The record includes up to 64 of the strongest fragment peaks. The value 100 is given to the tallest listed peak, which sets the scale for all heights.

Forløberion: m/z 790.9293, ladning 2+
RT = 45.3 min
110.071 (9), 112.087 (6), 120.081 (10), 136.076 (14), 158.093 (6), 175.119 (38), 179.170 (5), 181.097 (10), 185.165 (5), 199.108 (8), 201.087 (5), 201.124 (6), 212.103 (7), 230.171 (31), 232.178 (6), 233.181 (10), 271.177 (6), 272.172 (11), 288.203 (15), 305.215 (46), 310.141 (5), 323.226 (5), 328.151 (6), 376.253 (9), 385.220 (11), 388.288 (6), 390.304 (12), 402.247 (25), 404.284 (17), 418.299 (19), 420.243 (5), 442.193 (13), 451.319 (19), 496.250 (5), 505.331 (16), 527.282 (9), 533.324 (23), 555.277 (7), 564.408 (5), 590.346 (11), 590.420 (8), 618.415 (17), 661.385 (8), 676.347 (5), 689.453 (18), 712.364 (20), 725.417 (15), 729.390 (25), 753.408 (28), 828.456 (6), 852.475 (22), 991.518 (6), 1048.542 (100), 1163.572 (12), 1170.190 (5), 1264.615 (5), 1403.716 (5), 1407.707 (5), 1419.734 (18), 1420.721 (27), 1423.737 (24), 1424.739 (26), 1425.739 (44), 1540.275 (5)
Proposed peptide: (tmtpro)-LDGYVPTENLR (99%)
Modified residues: a TMTpro tag on the N-terminus | Elemental formula: C64[13C]7H114N16[15N]2O22 | Calculated monoisotopic mass: 1579.8531 Da | Precursor error: -5.7 ppm | Share of listed intensity explained: 57% | Bond coverage: 8 of 10 | Protein match: ATP-binding cassette sub-family E member 1 (ABCE1, P61221) | Residues: 313-323 | Observed mass: 1579.844 Da
Fragment matches: y1 +R (175.12) | y2 +L (288.20) | y3 +N (402.25) | y6 +PTE (729.39) | y7 +V (828.46) | y8 +Y (991.52) | y9 +G (1048.54) | y10 +D (1163.57) | b1 +(tmtpro)-L (418.30) | b2 +D (533.32) | b3 +G (590.35) | b4 +Y (753.41) | b5 +V (852.48) | y1-NH3 (158.09) | y2-NH3 (271.18) | y3-NH3 (385.22) | y6-NH3 (712.36) | a1 (390.30) | a2 (505.33) | a4 (725.42) | PT-H2O internal (181.10) | PT internal (199.11) | PTE-H2O internal (310.14) | PTE internal (328.15) | PTEN internal (442.19) | PTENL internal (555.28) | immonium R-NH3 (112.09) | immonium Y (136.08) | intact tag (305.22)

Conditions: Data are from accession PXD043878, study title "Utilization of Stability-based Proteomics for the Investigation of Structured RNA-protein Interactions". Source species: Homo sapiens. Experimental condition: strain: LNCaP; material: nuclear lysate. The protease here was trypsin. Acquisition: HCD on Orbitrap Exploris 480.